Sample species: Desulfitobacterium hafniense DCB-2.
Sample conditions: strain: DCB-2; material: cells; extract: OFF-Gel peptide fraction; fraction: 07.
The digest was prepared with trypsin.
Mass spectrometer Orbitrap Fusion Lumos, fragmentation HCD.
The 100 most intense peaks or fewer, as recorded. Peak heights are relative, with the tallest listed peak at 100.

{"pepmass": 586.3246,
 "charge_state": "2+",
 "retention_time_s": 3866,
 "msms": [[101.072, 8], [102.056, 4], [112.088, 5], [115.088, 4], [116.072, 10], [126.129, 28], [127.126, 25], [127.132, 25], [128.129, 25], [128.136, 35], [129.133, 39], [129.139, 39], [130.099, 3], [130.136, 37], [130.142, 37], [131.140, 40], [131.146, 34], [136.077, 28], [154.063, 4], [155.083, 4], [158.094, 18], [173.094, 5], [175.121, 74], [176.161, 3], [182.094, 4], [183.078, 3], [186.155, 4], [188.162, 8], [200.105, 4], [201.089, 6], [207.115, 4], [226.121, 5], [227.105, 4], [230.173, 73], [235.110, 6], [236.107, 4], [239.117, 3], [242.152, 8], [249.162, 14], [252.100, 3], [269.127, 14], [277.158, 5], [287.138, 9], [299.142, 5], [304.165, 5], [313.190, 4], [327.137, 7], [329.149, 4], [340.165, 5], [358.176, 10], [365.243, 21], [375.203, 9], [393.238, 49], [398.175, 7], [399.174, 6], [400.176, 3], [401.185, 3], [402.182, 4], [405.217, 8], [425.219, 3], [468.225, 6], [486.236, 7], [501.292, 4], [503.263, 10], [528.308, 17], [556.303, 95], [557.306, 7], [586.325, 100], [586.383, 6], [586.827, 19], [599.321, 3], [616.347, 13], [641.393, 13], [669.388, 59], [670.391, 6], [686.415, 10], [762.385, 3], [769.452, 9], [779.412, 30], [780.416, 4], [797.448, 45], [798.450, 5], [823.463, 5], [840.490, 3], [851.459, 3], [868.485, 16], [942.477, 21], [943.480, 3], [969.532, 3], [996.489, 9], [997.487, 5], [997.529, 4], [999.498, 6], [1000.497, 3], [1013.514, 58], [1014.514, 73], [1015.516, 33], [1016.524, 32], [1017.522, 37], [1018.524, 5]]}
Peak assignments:
175.121: y1 +R
304.165: y2 +E
375.203: y3 +A
503.263: y4 +Q
616.347: y5 +I
779.412: y6 +Y
393.238: b1 +[+229.1629]-Y
556.303: b2 +Y
669.388: b3 +I
797.448: b4 +Q
868.485: b5 +A
997.529: b6 +E
158.094: y1-NH3
287.138: y2-NH3
358.176: y3-NH3
486.236: y4-NH3
599.321: y5-NH3
762.385: y6-NH3
851.459: b5-NH3
365.243: a1
528.308: a2
641.393: a3
769.452: a4
840.490: a5
969.532: a6
586.325: precursor²⁺
173.094: int. AE-CO
183.078: int. AE-H2O
200.105: int. QA
201.089: int. AE
242.152: int. IQ
249.162: int. YI-CO
277.158: int. YI
313.190: int. IQA
329.149: int. QAE
405.217: int. YIQ
101.072: Q immonium
102.056: E immonium
112.088: R-NH3 immonium
136.077: Y immonium
230.173: whole tag
126.129: reporter ion
127.126: reporter ion
127.132: reporter ion
128.129: reporter ion
128.136: reporter ion
129.133: reporter ion
129.139: reporter ion
130.136: reporter ion
130.142: reporter ion
131.140: reporter ion
131.146: reporter ion
557.306: b2 iso1
586.827: precursor²⁺ iso1
670.391: b3 iso1
780.416: y6 iso1
798.450: b4 iso1
Putative peptide: [+229.1629]-YYIQAER (prob. 0.99)
Chemical formula: C51[13C]4H83N12[15N]O15 | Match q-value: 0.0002 | Protein match: Peptidase M24 (Dhaf_4587, B8FWU0) | Neutral mass: 1170.635 Da | Order not fixed by the main ion series: none